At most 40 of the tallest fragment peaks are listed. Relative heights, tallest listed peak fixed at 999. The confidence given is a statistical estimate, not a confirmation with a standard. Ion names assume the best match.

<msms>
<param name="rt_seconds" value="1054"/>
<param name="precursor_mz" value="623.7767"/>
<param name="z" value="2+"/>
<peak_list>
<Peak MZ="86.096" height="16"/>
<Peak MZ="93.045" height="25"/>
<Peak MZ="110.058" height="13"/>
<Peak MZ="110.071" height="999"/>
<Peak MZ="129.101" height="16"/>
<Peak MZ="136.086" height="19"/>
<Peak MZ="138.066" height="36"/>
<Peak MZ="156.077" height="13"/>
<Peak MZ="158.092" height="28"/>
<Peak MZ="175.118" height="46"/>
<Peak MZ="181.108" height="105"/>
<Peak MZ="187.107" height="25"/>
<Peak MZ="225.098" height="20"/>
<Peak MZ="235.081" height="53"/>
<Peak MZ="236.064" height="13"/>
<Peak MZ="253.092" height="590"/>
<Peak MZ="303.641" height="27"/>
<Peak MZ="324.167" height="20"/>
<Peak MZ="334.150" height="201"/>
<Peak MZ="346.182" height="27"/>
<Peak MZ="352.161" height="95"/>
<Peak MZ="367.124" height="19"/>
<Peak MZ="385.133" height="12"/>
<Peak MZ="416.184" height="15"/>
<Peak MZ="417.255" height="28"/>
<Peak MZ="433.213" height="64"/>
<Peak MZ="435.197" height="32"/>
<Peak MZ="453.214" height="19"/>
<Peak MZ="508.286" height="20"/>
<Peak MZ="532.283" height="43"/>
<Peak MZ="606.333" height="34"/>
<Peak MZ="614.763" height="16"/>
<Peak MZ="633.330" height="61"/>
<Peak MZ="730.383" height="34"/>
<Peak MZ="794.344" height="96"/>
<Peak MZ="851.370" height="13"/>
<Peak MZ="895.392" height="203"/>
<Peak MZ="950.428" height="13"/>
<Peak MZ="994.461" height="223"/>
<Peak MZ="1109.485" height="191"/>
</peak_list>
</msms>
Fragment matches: none made
Peptide candidates: none found
Precursor neutral mass: 1245.539 Da

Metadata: Species in the dataset: Caenorhabditis elegans and Homo sapiens. Protein cleavage by trypsin. Data were collected with HCD fragmentation on Q Exactive HF.